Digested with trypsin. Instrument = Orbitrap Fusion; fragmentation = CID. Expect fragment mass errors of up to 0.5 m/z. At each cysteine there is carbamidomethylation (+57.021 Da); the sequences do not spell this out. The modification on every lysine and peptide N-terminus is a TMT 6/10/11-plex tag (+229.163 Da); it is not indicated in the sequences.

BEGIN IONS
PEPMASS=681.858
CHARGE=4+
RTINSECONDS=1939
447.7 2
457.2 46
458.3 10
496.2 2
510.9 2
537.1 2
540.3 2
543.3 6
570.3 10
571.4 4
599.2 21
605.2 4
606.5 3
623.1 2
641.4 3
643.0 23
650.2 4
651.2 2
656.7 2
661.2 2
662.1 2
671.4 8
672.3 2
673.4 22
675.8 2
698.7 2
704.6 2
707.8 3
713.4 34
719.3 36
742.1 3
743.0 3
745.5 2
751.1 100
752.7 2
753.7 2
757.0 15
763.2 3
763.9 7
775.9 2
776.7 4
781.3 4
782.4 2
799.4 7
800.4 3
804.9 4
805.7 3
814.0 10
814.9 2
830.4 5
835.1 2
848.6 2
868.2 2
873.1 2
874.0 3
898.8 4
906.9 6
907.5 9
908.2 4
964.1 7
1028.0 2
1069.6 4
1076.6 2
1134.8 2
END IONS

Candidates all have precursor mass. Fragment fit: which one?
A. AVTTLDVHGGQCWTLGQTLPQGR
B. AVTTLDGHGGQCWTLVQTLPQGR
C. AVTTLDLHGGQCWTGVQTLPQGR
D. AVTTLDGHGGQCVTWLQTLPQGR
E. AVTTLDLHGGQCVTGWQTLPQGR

Candidate D, AVTTLDGHGGQCVTWLQTLPQGR.

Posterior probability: 99%
Fragment ions:
  457.2 y4
  570.3 y5 +L
  671.4 y6 +T
  799.4 y7 +Q
  830.4 b6
  814.0 b14^2
  906.9 b15^2 +W
  458.3 y4 M+1
  571.4 y5 M+1
  672.3 y6 M+1
  800.4 y7 M+1